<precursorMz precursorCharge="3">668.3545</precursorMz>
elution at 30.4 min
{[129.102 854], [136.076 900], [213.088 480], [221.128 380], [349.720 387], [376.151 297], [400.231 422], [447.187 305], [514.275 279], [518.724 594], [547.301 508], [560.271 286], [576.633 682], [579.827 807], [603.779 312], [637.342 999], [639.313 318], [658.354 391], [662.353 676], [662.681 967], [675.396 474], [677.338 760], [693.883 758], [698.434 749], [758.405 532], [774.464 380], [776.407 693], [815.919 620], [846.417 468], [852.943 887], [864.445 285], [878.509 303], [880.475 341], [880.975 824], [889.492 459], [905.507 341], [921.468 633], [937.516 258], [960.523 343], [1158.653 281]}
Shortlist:
1) QGIPLYNPDIGVPLGQRK with a calcium ion in place of two protons (+37.947 Da); the site is not settled [0.40]
2) something else [0.60]
Fragment annotation:
parent-NH3+++	662.681
immonium Y	136.076
y15++	852.943
y1-H2O	129.102
y6	698.434
parent-H2O+++	662.353
y6++	349.720

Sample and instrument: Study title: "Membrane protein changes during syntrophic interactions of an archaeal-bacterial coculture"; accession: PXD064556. Species in the dataset: Nitratidesulfovibrio vulgaris str. Hildenborough and Methanococcus maripaludis S2. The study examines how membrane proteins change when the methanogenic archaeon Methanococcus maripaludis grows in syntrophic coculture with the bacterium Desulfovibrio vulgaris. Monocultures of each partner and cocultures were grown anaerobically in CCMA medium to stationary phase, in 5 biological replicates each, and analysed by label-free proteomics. Conditions of this sample: treatment: monoculture; material: whole cells; medium: CCMA medium, anaerobic, 37 °C; time: stationary phase. The digesting enzyme was trypsin. The instrument in this experiment was Orbitrap Exploris 480; ions were fragmented by HCD.